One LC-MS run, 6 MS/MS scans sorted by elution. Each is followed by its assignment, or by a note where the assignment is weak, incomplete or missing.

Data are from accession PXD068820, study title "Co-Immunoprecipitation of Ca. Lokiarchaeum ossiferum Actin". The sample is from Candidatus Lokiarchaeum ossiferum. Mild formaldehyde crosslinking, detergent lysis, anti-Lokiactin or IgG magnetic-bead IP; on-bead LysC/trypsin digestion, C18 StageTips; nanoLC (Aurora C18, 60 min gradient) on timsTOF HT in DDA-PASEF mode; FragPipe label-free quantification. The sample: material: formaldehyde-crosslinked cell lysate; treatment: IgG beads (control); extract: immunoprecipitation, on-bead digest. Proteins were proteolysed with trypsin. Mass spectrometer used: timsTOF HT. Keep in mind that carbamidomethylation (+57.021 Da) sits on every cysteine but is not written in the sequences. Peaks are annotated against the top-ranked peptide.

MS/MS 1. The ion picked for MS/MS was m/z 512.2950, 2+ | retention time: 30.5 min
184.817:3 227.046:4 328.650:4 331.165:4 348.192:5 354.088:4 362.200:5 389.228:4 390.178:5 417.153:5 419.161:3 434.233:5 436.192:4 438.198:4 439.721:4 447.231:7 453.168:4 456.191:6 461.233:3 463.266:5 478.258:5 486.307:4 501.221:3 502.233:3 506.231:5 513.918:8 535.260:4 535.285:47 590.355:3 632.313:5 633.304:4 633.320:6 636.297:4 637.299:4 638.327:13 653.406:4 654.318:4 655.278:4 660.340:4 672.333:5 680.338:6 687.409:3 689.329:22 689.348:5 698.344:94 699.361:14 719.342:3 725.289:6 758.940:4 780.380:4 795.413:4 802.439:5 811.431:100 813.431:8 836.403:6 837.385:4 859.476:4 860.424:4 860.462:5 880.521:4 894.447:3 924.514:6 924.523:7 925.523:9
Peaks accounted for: none
Sequence: unknown

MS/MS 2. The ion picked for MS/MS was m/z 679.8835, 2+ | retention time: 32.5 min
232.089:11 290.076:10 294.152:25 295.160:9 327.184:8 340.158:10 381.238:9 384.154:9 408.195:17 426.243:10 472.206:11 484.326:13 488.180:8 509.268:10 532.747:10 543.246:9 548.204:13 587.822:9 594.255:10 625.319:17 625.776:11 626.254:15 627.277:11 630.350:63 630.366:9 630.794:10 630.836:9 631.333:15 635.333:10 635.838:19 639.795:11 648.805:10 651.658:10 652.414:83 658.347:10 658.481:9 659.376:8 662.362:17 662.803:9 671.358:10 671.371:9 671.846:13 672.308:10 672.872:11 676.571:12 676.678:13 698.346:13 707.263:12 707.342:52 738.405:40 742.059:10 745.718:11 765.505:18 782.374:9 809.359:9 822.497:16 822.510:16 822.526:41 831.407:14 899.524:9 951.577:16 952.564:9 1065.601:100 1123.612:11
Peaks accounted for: none
Sequence: none found

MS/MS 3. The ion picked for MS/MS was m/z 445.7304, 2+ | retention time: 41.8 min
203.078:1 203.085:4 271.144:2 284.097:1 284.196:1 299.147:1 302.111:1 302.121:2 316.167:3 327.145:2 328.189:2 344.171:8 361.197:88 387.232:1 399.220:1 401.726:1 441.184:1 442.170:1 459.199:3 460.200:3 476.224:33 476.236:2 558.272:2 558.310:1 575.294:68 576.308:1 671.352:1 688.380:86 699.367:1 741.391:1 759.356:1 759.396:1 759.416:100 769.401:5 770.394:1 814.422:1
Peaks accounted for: none
Sequence: no peptide assigned

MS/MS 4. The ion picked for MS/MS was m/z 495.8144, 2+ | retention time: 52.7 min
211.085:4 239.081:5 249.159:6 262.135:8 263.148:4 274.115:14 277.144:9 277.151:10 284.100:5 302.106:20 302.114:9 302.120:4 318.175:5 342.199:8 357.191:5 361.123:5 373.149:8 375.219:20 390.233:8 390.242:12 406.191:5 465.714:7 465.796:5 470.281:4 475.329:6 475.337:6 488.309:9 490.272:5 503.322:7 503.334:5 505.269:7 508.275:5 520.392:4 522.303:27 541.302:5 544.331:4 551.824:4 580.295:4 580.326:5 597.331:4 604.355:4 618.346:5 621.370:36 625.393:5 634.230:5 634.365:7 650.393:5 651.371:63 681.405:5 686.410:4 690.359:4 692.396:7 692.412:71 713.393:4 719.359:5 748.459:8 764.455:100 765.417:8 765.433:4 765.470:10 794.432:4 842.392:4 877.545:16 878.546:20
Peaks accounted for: none
Sequence: unknown

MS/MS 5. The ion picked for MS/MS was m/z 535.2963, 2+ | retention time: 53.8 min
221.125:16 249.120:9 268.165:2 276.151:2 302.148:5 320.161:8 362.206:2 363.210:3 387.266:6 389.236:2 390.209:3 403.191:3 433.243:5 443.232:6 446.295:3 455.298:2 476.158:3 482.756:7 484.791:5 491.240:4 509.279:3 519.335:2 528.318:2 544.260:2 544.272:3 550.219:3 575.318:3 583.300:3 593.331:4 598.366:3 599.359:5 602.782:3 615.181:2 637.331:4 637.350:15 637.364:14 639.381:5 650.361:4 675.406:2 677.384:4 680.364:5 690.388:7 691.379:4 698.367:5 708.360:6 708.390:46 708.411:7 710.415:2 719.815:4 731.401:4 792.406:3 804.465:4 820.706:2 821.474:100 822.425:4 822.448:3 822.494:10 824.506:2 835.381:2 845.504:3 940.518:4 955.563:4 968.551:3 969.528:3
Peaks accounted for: 221.125 = a2 | 249.120 = b2 | 276.151 = y2 | 302.148 = internal-ATF-H2O | 320.161 = internal-ATF | 362.206 = b3 | 389.236 = y3 | 433.243 = b4 | 637.350 = y5 | 690.388 = y6-H2O | 691.379 = y6-NH3 | 708.390 = y6 | 804.465 = y7-NH3 | 821.474 = y7 | 968.551 = y8
Sequence: TFLATFLEK
P(correct): 0.85
Mods: none | Monoisotopic mass: 1068.5855 Da | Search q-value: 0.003 | Organism: Candidatus Lokiarchaeum | Order not fixed by the main ion series: T5-F6, E8-K9

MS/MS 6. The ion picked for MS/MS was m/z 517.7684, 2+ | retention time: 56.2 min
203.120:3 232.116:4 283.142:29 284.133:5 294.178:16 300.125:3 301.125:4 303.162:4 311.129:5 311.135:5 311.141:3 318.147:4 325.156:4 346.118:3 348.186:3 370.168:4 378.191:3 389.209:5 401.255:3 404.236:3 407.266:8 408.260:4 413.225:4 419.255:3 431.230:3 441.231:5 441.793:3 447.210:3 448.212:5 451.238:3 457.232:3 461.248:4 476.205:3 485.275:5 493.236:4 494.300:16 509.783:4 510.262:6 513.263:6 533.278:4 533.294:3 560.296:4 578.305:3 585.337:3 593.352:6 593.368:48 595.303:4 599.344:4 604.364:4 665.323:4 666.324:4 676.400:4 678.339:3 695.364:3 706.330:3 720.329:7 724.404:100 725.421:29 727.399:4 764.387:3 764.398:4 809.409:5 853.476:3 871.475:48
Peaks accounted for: 283.142 = a2 | 294.178 = y2 | 311.141 = b2 | 318.147 = internal-MVS | 407.266 = y3 | 431.230 = internal-MVSL | 494.300 = y4 | 593.368 = y5 | 724.404 = y6 | 853.476 = y7-H2O | 871.475 = y7
Sequence: YFMVSLFK
P(correct): 0.95
Mods: none | Monoisotopic mass: 1033.5307 Da | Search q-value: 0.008 | Organism: Candidatus Lokiarchaeum | Order not fixed by the main ion series: F7-K8